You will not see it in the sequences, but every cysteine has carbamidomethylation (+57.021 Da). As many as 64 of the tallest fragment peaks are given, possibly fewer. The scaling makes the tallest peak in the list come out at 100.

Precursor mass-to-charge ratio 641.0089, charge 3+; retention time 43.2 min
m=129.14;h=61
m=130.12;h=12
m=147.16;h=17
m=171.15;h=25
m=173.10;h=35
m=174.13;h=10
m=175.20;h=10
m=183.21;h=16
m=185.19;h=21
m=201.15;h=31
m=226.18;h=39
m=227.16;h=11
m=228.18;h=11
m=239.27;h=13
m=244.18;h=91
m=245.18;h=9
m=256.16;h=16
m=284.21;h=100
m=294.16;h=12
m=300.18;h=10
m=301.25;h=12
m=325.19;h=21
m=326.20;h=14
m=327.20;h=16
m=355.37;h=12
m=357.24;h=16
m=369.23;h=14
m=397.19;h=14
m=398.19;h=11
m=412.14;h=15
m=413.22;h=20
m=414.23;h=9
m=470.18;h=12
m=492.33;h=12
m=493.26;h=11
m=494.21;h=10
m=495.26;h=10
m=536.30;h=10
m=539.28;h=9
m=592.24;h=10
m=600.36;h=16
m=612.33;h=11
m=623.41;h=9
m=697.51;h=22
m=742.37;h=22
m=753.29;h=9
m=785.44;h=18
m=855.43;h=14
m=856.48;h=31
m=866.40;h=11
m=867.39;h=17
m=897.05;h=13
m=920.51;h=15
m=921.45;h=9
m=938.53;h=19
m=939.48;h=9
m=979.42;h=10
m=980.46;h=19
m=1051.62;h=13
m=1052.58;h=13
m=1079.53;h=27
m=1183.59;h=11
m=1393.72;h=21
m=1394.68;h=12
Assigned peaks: none made
Assignment: unassigned

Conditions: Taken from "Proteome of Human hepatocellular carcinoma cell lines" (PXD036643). Biological source: Homo sapiens. Experimental condition: run type: fraction series; strain: HCCLM3; material: cultured cells; health: hepatocellular carcinoma; medium: DMEM with 10% fetal bovine serum; extract: whole-cell lysate tryptic peptides, high-pH reversed-phase fractionated; fraction: 5. Digest: trypsin. Instrument: Q Exactive HF; fragmentation: HCD. Low-resolution MS/MS; allow 0.5 m/z on fragment masses.